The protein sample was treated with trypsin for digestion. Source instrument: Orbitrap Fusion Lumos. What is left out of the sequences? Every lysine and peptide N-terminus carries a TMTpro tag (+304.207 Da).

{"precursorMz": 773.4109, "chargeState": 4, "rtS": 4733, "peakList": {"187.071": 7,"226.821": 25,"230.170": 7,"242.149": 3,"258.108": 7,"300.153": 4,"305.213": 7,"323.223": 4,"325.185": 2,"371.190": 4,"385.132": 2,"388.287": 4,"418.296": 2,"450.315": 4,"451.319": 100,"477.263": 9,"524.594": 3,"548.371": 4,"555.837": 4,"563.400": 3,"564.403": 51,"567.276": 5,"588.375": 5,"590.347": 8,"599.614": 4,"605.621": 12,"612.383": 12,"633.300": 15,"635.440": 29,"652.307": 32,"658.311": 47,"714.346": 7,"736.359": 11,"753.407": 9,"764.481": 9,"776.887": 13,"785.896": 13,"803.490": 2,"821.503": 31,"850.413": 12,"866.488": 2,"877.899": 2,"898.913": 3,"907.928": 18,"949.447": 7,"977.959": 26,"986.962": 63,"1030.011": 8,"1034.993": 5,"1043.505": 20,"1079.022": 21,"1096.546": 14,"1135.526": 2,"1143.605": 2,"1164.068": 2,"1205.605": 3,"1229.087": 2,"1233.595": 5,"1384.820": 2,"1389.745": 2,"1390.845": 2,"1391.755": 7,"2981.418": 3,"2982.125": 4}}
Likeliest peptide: GDLYIDDHHTVEDTGLALGEALK, confident, 99%
Modified residues: only the fixed ones
Monoisotopic mass: 3089.6166 Da
Precursor mass error: -0.7 ppm
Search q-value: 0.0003
Precursor neutral mass: 3089.614 Da
What each peak is: 187.071 is int. GE, 242.149 is int. GLA, 258.108 is int. GEA, 300.153 is int. LGE, 305.213 is intact tag, 371.190 is int. ALGE, 451.319 is y1, 477.263 is b2, 564.403 is y2, 567.276 is b12+++, 588.375 is y9++, 590.347 is b3, 605.621 is b13+++, 635.440 is y3, 658.311 is b15+++, 736.359 is b10++, 753.407 is b4, 764.481 is y4, 776.887 is b11-H2O++, 785.896 is b11++, 803.490 is y5-H2O, 821.503 is y5, 850.413 is b12++, 866.488 is b5, 907.928 is b13++, 949.447 is b14-H2O++, 977.959 is b15-H2O++, 986.962 is b15++, 1043.505 is b16++, 1079.022 is b17++, 1096.546 is b7, 1164.068 is b19++, 1205.605 is a8, 1233.595 is b8